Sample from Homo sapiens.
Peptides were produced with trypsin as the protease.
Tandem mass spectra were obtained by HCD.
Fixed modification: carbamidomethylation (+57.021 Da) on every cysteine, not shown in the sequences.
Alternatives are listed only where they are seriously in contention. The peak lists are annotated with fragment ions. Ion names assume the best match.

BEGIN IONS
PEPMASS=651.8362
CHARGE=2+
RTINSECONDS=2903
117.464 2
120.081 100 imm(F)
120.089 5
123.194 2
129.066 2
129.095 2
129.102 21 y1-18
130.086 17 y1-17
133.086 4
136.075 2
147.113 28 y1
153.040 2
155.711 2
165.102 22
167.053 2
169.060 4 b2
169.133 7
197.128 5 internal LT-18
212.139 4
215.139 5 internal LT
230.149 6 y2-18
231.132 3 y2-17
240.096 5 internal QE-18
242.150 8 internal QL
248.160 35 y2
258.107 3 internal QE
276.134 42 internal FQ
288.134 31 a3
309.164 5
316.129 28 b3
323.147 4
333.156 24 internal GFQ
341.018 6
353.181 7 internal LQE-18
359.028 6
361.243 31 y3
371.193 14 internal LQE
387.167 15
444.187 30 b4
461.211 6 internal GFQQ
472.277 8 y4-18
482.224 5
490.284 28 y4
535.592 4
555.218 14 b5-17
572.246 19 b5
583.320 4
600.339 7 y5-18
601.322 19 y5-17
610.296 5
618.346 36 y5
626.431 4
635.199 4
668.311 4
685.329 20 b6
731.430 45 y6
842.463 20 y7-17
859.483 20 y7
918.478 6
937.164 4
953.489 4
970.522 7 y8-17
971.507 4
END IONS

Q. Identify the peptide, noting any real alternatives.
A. [Gln->pyro-Glu]-QGFQQLQELTK
Assignment confidence: secure, 99%

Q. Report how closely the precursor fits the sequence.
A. The calculated m/z comes out at 651.8381, for an error of -2.9 ppm.

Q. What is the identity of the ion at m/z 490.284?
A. The peak at m/z 490.284 comes from y4, that is, the last 4 residues (ELTK), charge 1+.